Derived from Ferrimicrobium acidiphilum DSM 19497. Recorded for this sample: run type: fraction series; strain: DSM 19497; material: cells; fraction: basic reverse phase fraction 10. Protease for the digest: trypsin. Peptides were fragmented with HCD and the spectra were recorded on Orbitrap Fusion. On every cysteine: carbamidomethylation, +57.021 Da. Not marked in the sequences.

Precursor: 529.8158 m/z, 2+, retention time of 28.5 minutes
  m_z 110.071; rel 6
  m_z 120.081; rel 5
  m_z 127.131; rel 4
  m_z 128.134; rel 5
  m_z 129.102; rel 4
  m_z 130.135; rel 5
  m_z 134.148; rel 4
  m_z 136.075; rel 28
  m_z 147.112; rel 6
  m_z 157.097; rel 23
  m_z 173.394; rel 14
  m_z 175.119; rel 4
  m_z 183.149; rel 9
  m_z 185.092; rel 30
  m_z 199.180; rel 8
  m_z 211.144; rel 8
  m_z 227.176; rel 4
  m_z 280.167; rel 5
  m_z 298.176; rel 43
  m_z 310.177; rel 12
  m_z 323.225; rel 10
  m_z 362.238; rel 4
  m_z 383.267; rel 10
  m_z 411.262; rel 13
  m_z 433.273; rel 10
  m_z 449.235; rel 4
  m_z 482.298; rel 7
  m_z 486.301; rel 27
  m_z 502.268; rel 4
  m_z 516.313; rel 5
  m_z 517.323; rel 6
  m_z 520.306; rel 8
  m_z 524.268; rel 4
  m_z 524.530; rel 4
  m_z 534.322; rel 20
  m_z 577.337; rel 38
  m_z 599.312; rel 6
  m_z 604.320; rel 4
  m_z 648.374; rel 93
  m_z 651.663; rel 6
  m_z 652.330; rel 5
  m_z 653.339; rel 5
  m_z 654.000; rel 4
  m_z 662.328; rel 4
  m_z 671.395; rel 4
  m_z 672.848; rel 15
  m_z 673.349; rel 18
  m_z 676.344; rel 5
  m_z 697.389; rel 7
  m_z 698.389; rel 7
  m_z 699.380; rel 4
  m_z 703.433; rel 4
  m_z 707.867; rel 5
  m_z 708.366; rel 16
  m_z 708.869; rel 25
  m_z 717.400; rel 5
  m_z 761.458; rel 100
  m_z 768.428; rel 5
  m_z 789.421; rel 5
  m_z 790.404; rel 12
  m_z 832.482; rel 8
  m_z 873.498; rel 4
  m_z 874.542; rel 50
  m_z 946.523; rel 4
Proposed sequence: SPIIAGPIYK
Estimated probability: 99%
Runners-up: none found
Formula: C51H83N11O13; Monoisotopic mass: 1057.6172 Da; Matched intensity: 62%; Bonds covered: 7 of 9; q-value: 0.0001; Protein's organism: Ferrimicrobium acidiphilum; Stretches of unproven order: G6-I8
Fragment matches: {"y7": 761.458, "y6": 648.374, "y8": 874.542, "b3": 298.176, "y5": 577.337, "b2": 185.092, "imm. Y": 136.075, "y9^2+": 486.301, "a2": 157.097, "b4": 411.262, "y2": 310.177, "a4": 383.267, "int. PI-28": 183.149, "int. II-28": 199.180, "int. PI": 211.144, "b5": 482.298, "y1": 147.112, "b3-18": 280.167, "int. II": 227.176, "y1-18": 129.102}